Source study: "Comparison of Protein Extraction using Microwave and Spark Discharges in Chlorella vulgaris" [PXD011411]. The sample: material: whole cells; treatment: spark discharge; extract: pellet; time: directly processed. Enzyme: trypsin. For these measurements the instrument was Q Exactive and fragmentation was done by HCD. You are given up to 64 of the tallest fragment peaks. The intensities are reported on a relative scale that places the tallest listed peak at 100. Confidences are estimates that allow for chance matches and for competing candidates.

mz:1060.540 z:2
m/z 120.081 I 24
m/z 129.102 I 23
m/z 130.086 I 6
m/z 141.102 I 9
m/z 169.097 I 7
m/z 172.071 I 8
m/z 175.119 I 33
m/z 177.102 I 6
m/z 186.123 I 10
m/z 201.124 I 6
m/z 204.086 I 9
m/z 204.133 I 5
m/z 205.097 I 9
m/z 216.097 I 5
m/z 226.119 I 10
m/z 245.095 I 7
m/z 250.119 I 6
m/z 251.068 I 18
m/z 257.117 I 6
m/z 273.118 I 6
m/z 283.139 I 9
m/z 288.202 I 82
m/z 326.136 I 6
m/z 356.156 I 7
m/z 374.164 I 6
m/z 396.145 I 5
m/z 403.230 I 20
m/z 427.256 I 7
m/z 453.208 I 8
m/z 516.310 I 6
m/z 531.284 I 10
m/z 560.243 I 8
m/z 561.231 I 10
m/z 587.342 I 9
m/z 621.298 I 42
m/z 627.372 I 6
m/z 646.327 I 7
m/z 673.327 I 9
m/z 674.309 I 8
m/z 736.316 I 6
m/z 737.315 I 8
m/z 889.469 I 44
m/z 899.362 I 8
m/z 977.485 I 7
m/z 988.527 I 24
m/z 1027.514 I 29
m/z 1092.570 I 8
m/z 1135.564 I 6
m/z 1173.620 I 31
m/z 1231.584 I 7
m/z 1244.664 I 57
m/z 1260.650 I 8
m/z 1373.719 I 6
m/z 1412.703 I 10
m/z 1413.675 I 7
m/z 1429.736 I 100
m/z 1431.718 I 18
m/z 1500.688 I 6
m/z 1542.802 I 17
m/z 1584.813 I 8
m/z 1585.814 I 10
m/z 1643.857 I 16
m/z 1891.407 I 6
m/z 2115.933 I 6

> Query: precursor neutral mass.
First m/z − 1.00728, then × 2: 2119.065 Da.

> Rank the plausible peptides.
1. GFTGNTIGQANAVSNTALDLR	0.99

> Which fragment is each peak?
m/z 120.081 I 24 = F immonium
m/z 129.102 I 23 = unassigned
m/z 130.086 I 6 = unassigned
m/z 141.102 I 9 = unassigned
m/z 169.097 I 7 = unassigned
m/z 172.071 I 8 = int. GN
m/z 175.119 I 33 = y1+
m/z 177.102 I 6 = a2+
m/z 186.123 I 10 = unassigned
m/z 201.124 I 6 = unassigned
m/z 204.086 I 9 = unassigned
m/z 204.133 I 5 = unassigned
m/z 205.097 I 9 = b2+
m/z 216.097 I 5 = int. NT
m/z 226.119 I 10 = unassigned
m/z 245.095 I 7 = unassigned
m/z 250.119 I 6 = unassigned
m/z 251.068 I 18 = unassigned
m/z 257.117 I 6 = unassigned
m/z 273.118 I 6 = int. TGN
m/z 283.139 I 9 = unassigned
m/z 288.202 I 82 = y2+
m/z 326.136 I 6 = unassigned
m/z 356.156 I 7 = unassigned
m/z 374.164 I 6 = int. TGNT
m/z 396.145 I 5 = unassigned
m/z 403.230 I 20 = y3+
m/z 427.256 I 7 = unassigned
m/z 453.208 I 8 = unassigned
m/z 516.310 I 6 = y4+
m/z 531.284 I 10 = unassigned
m/z 560.243 I 8 = b6-H2O+
m/z 561.231 I 10 = b6-NH3+
m/z 587.342 I 9 = y5+
m/z 621.298 I 42 = unassigned
m/z 627.372 I 6 = unassigned
m/z 646.327 I 7 = unassigned
m/z 673.327 I 9 = b7-H2O+
m/z 674.309 I 8 = b7-NH3+
m/z 736.316 I 6 = unassigned
m/z 737.315 I 8 = unassigned
m/z 889.469 I 44 = y8+
m/z 899.362 I 8 = unassigned
m/z 977.485 I 7 = unassigned
m/z 988.527 I 24 = y9+
m/z 1027.514 I 29 = unassigned
m/z 1092.570 I 8 = unassigned
m/z 1135.564 I 6 = unassigned
m/z 1173.620 I 31 = y11+
m/z 1231.584 I 7 = b13+
m/z 1244.664 I 57 = y12+
m/z 1260.650 I 8 = unassigned
m/z 1373.719 I 6 = unassigned
m/z 1412.703 I 10 = y14-NH3+
m/z 1413.675 I 7 = unassigned
m/z 1429.736 I 100 = y14+
m/z 1431.718 I 18 = unassigned
m/z 1500.688 I 6 = unassigned
m/z 1542.802 I 17 = y15+
m/z 1584.813 I 8 = unassigned
m/z 1585.814 I 10 = unassigned
m/z 1643.857 I 16 = y16+
m/z 1891.407 I 6 = unassigned
m/z 2115.933 I 6 = unassigned

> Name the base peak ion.
For m/z 1429.736, the assignment is y14+: the last 14 residues (GQANAVSNTALDLR), charge 1+.

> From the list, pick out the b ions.
b2 and b13.

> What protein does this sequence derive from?
Thylakoid lumenal 17.4 kDa protein, chloroplastic (D9Q98_006787, A0A9D4TIZ2), residues 84 to 104.

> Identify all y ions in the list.
y1, y2, y3, y4, y5, y8, y9, y11, y12, y14, y15 and y16.